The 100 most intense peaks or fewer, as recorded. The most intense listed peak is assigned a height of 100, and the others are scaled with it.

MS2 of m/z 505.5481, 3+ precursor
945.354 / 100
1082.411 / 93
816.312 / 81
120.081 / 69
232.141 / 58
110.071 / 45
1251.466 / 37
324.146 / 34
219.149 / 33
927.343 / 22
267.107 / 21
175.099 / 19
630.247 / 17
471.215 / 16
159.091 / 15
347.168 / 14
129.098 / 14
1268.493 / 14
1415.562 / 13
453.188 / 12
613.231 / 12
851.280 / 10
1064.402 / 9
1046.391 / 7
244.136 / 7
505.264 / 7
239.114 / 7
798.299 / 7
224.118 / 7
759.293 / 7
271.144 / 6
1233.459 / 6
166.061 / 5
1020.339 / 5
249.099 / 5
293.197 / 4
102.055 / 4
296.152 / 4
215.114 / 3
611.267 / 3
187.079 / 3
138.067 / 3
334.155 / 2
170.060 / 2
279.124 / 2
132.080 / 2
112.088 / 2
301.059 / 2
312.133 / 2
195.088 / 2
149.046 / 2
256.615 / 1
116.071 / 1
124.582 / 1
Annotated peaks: 102.06 Imm-E, 110.07 Imm-H, 112.09 Imm-R-17, 120.08 Imm-F, 159.09 Imm-W, 215.11 y2-17, 219.15 a2, 232.14 y2, 239.11 int HE-28, 249.10 int HE-18, 267.11 int HE, 296.15 int WH-28, 324.15 int WH, 334.16 int FW, 347.17 y3, 453.19 int WHE, 471.22 int FWH, 630.25 y6, 759.29 y7, 798.30 y8-18, 816.31 y8, 927.34 y9-18, 945.35 y9, 1064.40 y10-18, 1082.41 y10, 1251.47 y11-17, 1268.49 y11, 1415.56 y12
Best hit: VFWHEGEN[-17.0265]GEDGR (leaning, 70%); or none of these (doubtful, 30%)
Measured neutral mass: 1513.622 Da

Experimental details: Digestion enzyme: trypsin.